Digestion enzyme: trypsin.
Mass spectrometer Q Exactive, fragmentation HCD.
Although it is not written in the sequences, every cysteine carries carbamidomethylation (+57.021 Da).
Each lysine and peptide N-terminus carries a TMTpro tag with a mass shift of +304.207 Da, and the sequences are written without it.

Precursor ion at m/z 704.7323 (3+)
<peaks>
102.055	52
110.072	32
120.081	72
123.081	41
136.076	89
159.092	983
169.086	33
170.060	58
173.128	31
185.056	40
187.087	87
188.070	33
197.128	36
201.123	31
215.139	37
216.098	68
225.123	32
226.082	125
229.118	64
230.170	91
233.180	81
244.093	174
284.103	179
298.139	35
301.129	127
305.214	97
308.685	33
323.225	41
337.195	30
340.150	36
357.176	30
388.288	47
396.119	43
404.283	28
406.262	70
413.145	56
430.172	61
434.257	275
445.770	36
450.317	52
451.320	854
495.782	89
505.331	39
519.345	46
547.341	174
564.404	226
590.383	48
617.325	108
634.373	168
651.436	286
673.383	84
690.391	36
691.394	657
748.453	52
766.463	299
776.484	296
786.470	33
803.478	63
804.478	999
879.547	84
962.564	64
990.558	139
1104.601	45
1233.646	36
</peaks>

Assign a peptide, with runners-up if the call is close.
EISGLWNELDSLK
Estimated confidence: secure
Other contenders: n/a

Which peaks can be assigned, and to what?
102.055,immonium E
159.092,immonium W
173.128,internal-IS-CO
201.123,internal-IS
216.098,internal-NE-CO
226.082,internal-NE-H2O
229.118,internal-LD
244.093,internal-NE
301.129,internal-WN
305.214,whole tag
357.176,internal-NEL
406.262,a1
430.172,internal-WNE
434.257,b1
451.320,y1
519.345,a2
547.341,b2
564.404,y2
634.373,b3
651.436,y3
673.383,b4-H2O
691.394,b4
748.453,y4-H2O
766.463,y4
776.484,a5
786.470,b5-H2O
804.478,b5
879.547,y5
962.564,a6
990.558,b6
1104.601,b7
1233.646,b8

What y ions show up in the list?
y1, y2, y3, y4 and y5.